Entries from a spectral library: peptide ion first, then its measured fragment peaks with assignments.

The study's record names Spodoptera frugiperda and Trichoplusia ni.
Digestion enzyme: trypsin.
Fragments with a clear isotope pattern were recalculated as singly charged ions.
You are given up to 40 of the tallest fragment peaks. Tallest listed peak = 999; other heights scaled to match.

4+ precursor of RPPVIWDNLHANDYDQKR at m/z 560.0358
136.08 : 416 (imm Y)
159.09 : 497 (imm W)
173.13 : 84
175.12 : 142 (y1)
178.21 : 230
201.12 : 136
207.63 : 103 (y3-NH3^2+)
216.14 : 95 (y3^2+)
229.12 : 127
254.16 : 274 (b2)
422.29 : 107 (a4)
431.27 : 226 (y3)
450.28 : 999 (b4)
529.55 : 71
546.30 : 132 (y4)
546.86 : 68
556.28 : 94
563.37 : 659 (b5)
661.37 : 115
674.34 : 88
679.71 : 69
709.36 : 398 (y5)
744.85 : 410 (y12^2+)
747.37 : 86
759.43 : 95
760.43 : 225
764.89 : 104 (b13^2+)
765.88 : 107
824.39 : 83 (y6)
829.38 : 253 (y13-NH3^2+)
891.47 : 137
892.46 : 217
894.43 : 109 (y14^2+)
938.43 : 106 (y7)
1009.47 : 470 (y8)
1022.52 : 81
1119.57 : 830
1146.53 : 266 (y9)
1675.76 : 799
1989.57 : 95
Confidence: 99%

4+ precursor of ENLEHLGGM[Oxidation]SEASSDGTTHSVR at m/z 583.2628
175.12 : 150 (y1)
178.21 : 110
199.07 : 154 (internal SE-H2O)
217.08 : 129 (internal SE)
226.08 : 134 (b2-H2O)
244.09 : 64 (b2)
251.15 : 52 (internal HL)
361.22 : 208 (y3)
380.19 : 69 (internal LEH)
456.21 : 55
498.28 : 197 (y4)
556.94 : 50
560.26 : 121
565.28 : 48
566.30 : 98
578.28 : 167
599.33 : 239 (y5)
605.27 : 98 (b5-H2O)
614.78 : 158 (y12-H2O^2+)
623.79 : 60 (y12^2+)
641.28 : 62
667.31 : 73 (y13^2+)
680.81 : 50
700.37 : 119 (y6)
712.82 : 63
718.36 : 76 (b6-H2O)
744.34 : 50
757.40 : 679 (y7)
758.39 : 180
762.36 : 128
832.39 : 747 (b8-H2O)
872.42 : 612 (y8)
959.46 : 771 (y9)
979.43 : 138 (b9-H2O)
1046.49 : 999 (y10)
1048.44 : 86
1066.46 : 49 (b10-H2O)
1067.47 : 57
1099.52 : 105 (y11-H2O)
1117.53 : 857 (y11)
Confidence: 99%

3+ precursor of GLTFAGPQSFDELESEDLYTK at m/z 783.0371
120.08 : 267 (imm F)
136.08 : 198 (imm Y)
143.12 : 185 (a2)
147.11 : 83 (y1)
171.11 : 85 (b2)
175.12 : 429
226.12 : 85 (internal PQ)
245.07 : 75 (internal DE)
248.16 : 354 (y2)
254.15 : 201 (b3-H2O)
272.16 : 211 (b3)
332.11 : 86 (internal SED)
401.22 : 71 (b4-H2O)
411.23 : 256 (y3)
445.25 : 86
483.72 : 89 (y8-H2O^2+)
516.31 : 88
524.31 : 208 (y4)
627.35 : 300
632.27 : 84
637.78 : 104
639.33 : 111 (y5)
646.78 : 70
660.20 : 80
686.29 : 197
695.29 : 73
703.81 : 184
743.31 : 319
752.31 : 427
761.32 : 446
768.37 : 96 (y6)
774.33 : 108
837.40 : 75 (y7-H2O)
855.41 : 999 (y7)
966.45 : 342 (y8-H2O)
984.45 : 945 (y8)
1097.54 : 201 (y9)
1098.53 : 84
1226.60 : 85
1251.58 : 99
Confidence: 99%

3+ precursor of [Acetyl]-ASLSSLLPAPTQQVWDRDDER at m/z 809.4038
175.12 : 35 (y1)
178.24 : 14
201.09 : 23 (b2)
201.12 : 16 (internal SL)
268.17 : 19
270.15 : 24 (internal APT)
286.18 : 25 (a3)
288.16 : 21 (internal SLS)
296.16 : 78 (b3-H2O)
304.16 : 205 (y2)
314.17 : 128 (b3)
383.19 : 47 (b4-H2O)
401.20 : 47 (b4)
419.19 : 27 (y3)
452.21 : 121
470.22 : 102 (b5-H2O)
583.31 : 87 (b6-H2O)
690.32 : 27 (y5)
764.35 : 16 (y12-NH3^2+)
847.91 : 16 (y14-H2O^2+)
858.40 : 42
904.94 : 18 (y15-NH3^2+)
974.39 : 20 (y7-NH3)
1048.52 : 15
1294.62 : 20
1409.65 : 170
1523.72 : 16
1527.70 : 17
1544.71 : 77 (y12)
1695.78 : 60 (y14-NH3)
1712.80 : 999 (y14)
1825.89 : 298 (y15)
1938.98 : 80 (y16)
2026.00 : 168 (y17)
2077.02 : 30
2113.04 : 190 (y18)
Confidence: 99%